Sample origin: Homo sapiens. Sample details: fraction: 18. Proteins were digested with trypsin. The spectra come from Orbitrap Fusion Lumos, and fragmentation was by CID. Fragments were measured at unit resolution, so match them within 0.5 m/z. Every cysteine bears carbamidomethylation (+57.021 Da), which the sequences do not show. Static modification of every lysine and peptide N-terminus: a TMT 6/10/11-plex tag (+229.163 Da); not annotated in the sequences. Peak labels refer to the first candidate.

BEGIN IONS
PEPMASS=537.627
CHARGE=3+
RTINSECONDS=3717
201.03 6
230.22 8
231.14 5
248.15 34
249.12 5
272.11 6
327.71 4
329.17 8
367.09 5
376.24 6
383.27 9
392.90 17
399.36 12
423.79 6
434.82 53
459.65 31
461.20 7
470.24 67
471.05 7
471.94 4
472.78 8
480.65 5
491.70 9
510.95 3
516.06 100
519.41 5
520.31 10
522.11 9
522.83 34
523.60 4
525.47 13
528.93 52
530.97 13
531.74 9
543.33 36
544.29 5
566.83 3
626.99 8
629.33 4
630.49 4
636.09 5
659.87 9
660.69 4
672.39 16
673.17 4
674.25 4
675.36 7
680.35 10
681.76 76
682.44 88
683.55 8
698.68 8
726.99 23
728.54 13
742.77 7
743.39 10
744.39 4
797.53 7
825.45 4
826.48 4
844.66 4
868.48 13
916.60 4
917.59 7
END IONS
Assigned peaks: 543.33 [y5]; 672.39 [y6 +E]; 743.39 [y7 +A]; 797.53 [b6]; 868.48 [b7 +A]; 434.82 [b7^2]; 470.24 [b8^2 +A]; 675.36 [b12^2]; 520.31 [y11-H2O^2]; 544.29 [y5 M+1]; 744.39 [y7 M+1]
Ranking:
  NPLDAGAAEPIASR (probable)
Calculated mass: 1609.8627 Da; Bonds covered: 5 of 13; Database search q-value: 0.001; Source protein: Citron Rho-interacting kinase (CIT, O14578); Location: 10-23; Neutral mass: 1609.859 Da